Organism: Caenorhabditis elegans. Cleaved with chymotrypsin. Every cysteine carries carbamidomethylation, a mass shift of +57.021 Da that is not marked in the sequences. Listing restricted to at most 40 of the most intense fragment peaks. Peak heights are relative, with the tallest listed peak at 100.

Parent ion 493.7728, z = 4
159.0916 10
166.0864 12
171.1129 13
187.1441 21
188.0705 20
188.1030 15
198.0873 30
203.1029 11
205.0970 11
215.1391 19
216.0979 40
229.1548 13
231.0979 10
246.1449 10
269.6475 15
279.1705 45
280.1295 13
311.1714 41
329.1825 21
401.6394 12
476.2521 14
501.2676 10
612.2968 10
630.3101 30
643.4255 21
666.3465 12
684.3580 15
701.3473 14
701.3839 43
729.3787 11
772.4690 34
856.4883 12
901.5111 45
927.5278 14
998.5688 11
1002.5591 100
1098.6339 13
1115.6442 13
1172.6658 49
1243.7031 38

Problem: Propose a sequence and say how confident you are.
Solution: KKEDEVAGLTEEIRKVQ
Posterior probability: 99%

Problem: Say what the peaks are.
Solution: 171.11 -> internal-VA, 187.14 -> internal-LT-CO, 203.10 -> internal-TE-CO, 215.14 -> internal-LT, 231.10 -> internal-TE, 246.14 -> y2, 501.27 -> b4, 612.30 -> b5-H2O, 630.31 -> b5, 643.43 -> y5, 701.38 -> a6, 729.38 -> b6, 772.47 -> y6, 901.51 -> y7, 1002.56 -> y8, 1115.64 -> y9, 1172.67 -> y10, 1243.70 -> y11

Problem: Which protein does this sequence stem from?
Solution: Mitochondrial proton/calcium exchanger protein (letm-1, Q9XVM0), residues 681 to 697.

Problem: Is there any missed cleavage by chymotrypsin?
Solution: 1, C-terminal to L9.

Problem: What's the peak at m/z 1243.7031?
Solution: m/z 1243.7031 is assigned as y11, that is, the last 11 residues (AGLTEEIRKVQ), charge 1+.

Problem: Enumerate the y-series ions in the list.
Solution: y2, y5, y6, y7, y8, y9, y10 and y11.